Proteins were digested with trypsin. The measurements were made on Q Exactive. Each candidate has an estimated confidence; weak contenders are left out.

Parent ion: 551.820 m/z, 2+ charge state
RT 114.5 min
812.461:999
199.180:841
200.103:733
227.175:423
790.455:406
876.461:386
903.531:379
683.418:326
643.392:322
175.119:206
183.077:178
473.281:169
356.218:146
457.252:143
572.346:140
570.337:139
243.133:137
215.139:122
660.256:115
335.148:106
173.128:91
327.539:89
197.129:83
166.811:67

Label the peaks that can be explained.
175.119 [y1 +R]; 473.281 [y4 +GIQ]; 572.346 [y5 +V]; 643.392 [y6 +A]; 790.455 [y7 +F]; 903.531 [y8 +L]; 200.103 [b2 +AQ]; 183.077 [b2-NH3]

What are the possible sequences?
AQLFAVGIQR, probability 99%